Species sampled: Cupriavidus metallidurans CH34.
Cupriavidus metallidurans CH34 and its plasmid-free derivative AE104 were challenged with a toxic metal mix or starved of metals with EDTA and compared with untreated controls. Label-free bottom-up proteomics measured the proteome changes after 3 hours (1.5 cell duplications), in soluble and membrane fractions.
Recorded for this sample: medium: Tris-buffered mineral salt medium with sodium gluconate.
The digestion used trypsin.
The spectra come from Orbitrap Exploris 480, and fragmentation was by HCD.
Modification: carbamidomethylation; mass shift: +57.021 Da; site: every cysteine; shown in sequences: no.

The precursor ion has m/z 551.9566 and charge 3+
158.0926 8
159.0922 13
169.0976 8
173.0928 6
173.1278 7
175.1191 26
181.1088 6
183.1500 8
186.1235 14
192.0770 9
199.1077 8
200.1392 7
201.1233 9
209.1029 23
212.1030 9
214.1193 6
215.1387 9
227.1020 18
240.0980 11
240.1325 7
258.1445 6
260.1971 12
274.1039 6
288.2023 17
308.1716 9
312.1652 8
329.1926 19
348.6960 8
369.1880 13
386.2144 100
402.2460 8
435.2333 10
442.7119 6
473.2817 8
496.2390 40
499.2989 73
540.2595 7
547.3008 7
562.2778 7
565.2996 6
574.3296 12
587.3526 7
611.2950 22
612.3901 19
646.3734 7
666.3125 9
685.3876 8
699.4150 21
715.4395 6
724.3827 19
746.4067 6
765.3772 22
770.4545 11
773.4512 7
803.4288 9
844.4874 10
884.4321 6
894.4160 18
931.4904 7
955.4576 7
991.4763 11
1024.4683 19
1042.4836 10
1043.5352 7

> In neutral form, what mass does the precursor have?
It is 1652.848 Da, since (m/z − 1.00728) × 3 gives that value.

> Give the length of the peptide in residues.
Residue count: 16.

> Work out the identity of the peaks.
y1-NH3 (158.0926), SL-CO internal (173.1278), y1 (175.1191), HA-CO internal (181.1088), SL internal (201.1233), HA internal (209.1029), GPG internal (212.1030), b3-CH4SO (240.1325), VHA internal (308.1716), y3-NH3 (312.1652), y3 (329.1926), y4-NH3 (369.1880), y4 (386.2144), b8++ (442.7119), y5 (499.2989), b5 (540.2595), b6-CH4SO (547.3008), b6 (611.2950), y6 (612.3901), y7 (699.4150), b7 (724.3827), y8 (770.4545), b9 (955.4576), b10-H2O (1024.4683), b10 (1042.4836)

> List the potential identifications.
VGM(ox)VHAICASLIGPGR [0.99]

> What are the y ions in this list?
y1, y3, y4, y5, y6, y7 and y8.

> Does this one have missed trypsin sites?
Missed sites: 0.

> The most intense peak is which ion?
m/z 386.2144 is identified as y4, representing the last 4 residues (GPGR), charge 1+.